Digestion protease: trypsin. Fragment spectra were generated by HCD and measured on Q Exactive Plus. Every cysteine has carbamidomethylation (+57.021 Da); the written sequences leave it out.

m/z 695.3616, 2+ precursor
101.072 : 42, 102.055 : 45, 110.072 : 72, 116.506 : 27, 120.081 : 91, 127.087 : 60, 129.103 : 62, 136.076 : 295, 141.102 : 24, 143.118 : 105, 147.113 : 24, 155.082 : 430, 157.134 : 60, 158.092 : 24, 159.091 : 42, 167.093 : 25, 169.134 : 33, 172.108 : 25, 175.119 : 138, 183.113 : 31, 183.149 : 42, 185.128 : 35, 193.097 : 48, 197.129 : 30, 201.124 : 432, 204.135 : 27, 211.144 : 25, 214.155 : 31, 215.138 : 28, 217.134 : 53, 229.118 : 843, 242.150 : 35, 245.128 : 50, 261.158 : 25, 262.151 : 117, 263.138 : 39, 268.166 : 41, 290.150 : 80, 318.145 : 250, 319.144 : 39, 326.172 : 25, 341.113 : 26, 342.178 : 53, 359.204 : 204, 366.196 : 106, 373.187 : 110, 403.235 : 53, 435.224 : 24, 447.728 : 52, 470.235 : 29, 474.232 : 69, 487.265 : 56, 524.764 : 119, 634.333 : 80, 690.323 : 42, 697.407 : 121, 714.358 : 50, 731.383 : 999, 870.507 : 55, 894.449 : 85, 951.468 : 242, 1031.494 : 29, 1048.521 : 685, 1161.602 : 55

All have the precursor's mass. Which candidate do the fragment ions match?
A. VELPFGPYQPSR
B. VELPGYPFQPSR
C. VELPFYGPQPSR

B, VELPGYPFQPSR. b and y ion matches: 9 for A, 14 for B and 9 for C.

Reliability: almost certain
Fragment assignments:
| m/z | ion |
|---|---|
| 731.383 | y6 |
| 229.118 | b2 |
| 1048.521 | y9 |
| 201.124 | a2 |
| 155.082 | int(PG) |
| 136.076 | Imm-Y |
| 318.145 | int(PGY) |
| 951.468 | y8 |
| 359.204 | y3 |
| 175.119 | y1 |
| 524.764 | y9++ |
| 262.151 | y2 |
| 373.187 | int(PFQ) |
| 366.196 | y6++ |
| 120.081 | Imm-F |
| 894.449 | y7 |
| 634.333 | y5 |
| 127.087 | int(PG-CO) |
| 487.265 | y4 |
| 1161.602 | y10 |
| 342.178 | y3-NH3 |
| 447.728 | y7++ |
| 245.128 | y2-NH3 |
| 714.358 | y6-NH3 |
| 102.055 | Imm-E |
| 690.323 | int(PGYPFQ) |
| 183.149 | int(LP-CO) |
| 101.072 | Imm-Q |
| 268.166 | int(LPG) |
| 470.235 | y4-NH3 |
| 1031.494 | y9-NH3 |
| 211.144 | int(LP) |
| 158.092 | y1-NH3 |